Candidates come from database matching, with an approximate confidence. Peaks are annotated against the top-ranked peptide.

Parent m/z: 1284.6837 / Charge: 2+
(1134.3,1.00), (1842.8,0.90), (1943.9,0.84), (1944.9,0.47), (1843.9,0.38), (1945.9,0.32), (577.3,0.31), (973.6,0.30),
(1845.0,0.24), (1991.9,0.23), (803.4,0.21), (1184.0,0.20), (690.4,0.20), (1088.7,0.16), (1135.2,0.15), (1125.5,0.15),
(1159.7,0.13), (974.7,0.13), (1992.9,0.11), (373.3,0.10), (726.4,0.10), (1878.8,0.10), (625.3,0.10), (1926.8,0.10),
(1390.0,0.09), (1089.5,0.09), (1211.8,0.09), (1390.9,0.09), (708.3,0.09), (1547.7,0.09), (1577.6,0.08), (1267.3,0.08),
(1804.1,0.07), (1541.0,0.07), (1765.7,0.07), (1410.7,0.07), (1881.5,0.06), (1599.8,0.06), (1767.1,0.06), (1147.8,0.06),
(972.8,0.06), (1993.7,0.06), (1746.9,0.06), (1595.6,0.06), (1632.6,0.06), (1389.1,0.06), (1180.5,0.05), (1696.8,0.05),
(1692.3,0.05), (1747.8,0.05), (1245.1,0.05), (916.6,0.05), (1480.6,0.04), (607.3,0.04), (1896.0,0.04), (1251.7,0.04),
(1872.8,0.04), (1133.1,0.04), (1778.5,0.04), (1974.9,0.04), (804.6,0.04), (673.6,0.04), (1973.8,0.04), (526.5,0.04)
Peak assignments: 373.3 [y3 +PTR], 577.3 [y5 +GF], 690.4 [y6 +L], 803.4 [y7 +L], 916.6 [y8 +L], 973.6 [y9 +G], 1088.7 [y10 +D], 1159.7 [y11 +A], 1390.0 [y13 +TE], 1842.8 [y17], 1943.9 [y18 +T], 972.8 [y18++], 1134.3 [y21++ +PII], 1184.0 [y22++ +V], 625.3 [b6], 726.4 [b7 +T], 1480.6 [b14], 1765.7 [b17 +DGL], 1878.8 [b18 +L], 1991.9 [b19 +L], 607.3 [b6-H2O], 708.3 [b7-H2O], 1577.6 [b15-H2O], 1973.8 [b19-H2O], 804.6 [y7 isotope], 974.7 [y9 isotope], 1390.9 [y13 isotope], 1843.9 [y17 isotope], 1944.9 [y18 isotope], 1992.9 [b19 isotope]
Candidates:
  SDVPIITPNELTEADGLLLGFPTR - high, 99%
Elemental formula: C115H186N28O38
Calculated mass: 2567.3483 Da
Matched intensity: 72%
Backbone bonds with an ion: 13 of 23
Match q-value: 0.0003
From protein: NAD(P)H dehydrogenase (quinone) (KIW84_072770, A0A9D4VPG2)
Species: Pisum sativum

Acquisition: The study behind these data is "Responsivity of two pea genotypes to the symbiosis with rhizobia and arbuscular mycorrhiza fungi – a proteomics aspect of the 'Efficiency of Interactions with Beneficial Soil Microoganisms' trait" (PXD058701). The sample derives from Lathyrus oleraceus. Recorded for this sample: strain: k-3358 (low responsive); material: root; treatment: non-inoculated control; time: 4 weeks growth; medium: non-sterile soil. The protease here was trypsin. Peptides were fragmented with CID and the spectra were recorded on LTQ Orbitrap. Fragment masses are of low resolution, good to about 0.5 m/z.